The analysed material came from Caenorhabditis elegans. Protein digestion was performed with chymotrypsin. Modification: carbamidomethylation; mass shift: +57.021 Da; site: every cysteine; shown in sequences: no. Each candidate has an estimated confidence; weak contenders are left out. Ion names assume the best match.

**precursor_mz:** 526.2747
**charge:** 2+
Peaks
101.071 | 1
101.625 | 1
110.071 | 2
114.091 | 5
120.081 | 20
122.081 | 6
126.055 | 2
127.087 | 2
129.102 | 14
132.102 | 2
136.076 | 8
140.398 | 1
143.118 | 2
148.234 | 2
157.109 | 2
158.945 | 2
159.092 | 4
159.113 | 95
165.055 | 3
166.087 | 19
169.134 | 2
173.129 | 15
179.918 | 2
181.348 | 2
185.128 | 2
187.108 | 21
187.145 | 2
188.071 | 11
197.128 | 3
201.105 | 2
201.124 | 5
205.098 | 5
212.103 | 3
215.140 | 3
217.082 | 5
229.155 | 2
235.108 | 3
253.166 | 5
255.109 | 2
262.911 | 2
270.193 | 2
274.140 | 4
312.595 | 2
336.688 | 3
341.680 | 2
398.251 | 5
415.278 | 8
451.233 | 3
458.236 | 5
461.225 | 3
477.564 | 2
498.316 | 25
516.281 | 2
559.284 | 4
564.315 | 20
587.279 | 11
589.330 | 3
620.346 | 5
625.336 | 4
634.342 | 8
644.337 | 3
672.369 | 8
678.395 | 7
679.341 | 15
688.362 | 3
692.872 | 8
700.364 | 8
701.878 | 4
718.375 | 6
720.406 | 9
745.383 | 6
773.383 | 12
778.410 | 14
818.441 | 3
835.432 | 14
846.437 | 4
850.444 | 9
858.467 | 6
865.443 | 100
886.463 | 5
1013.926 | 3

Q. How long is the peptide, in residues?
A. It contains 9 residues.

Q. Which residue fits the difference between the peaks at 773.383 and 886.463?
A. The distance between the peaks is 113.080, which fits the residue mass of leucine or isoleucine (L/I), 113.084.

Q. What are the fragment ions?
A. y(7) (865.443), a(2) (159.113), b(2) (187.108), y(4) (564.315), imm. F (120.081), y(1) (166.087), y(5) (679.341), y(6) (778.410), b(7) (773.383), a(7) (745.383), a(8) (858.467), int(SVDR) (458.236), b(8) (886.463), b(3) (274.140), b(6) (644.337)

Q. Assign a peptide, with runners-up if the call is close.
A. SVSVDREIF
P(correct): 99%
Not ruled out: none in contention

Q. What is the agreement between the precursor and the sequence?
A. Using the theoretical m/z of 526.2746, one obtains an error of +0.3 ppm.